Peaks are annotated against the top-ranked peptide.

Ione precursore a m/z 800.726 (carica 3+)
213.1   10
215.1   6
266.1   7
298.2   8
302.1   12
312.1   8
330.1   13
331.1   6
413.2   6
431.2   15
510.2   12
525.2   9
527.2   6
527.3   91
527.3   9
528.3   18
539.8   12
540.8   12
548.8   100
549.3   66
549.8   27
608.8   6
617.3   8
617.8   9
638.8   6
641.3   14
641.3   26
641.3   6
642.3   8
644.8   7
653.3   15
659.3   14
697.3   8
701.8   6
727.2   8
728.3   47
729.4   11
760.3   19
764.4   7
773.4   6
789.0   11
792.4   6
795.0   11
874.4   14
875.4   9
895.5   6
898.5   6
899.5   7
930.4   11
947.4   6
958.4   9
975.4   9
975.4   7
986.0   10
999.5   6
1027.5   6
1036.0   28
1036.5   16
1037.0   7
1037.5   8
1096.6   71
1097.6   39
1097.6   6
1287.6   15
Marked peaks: 213.1 -> b2-H2O, 302.1 -> a3, 312.1 -> b3-H2O, 330.1 -> b3, 431.2 -> b4, 510.2 -> y5-NH3, 527.3 -> y5, 539.8 -> y11-H2O 2+, 548.8 -> y11 2+, 617.8 -> b11 2+, 641.3 -> y6, 653.3 -> b12 2+, 701.8 -> b13 2+, 728.3 -> y7, 729.4 -> y7 13C, 792.4 -> b15-H2O 2+, 795.0 -> parent-H2O 3+, 898.5 -> y9, 947.4 -> a8, 958.4 -> b8-NH3, 975.4 -> b8, 986.0 -> b19 2+ or y19 2+, 999.5 -> y10, 1036.0 -> y20 2+, 1096.6 -> y11, 1097.6 -> y11 13C, 1287.6 -> b12-NH3
Assignment: (+42.01)-STVTNTK(+114.04)SSNGAPTVASNPPSAR (confidence 99%)
Modified residues: acetylation on the N-terminus and a diglycine remnant of ubiquitin on K7 | Calculated monoisotopic mass: 2399.1677 Da | Backbone bonds with an ion: 10 of 22 | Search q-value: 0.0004 | Stretches of unproven order: S1-V3, N5-S8, S9-G11, V15-A16, P19-R23

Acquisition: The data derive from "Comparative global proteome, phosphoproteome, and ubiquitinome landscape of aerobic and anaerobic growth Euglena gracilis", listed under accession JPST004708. Material from Euglena gracilis was analysed. Sample details: strain: NIES-48; material: cells; treatment: aerobic; medium: nitrogen-free modified Cramer-Myers medium pH 3.5; extract: K-epsilon-GG ubiquitin remnant peptide enrichment; method: timsTOF HT, 60 min gradient, DDA. Proteins were cut into peptides with trypsin. Fragment masses are of low resolution, good to about 0.5 m/z.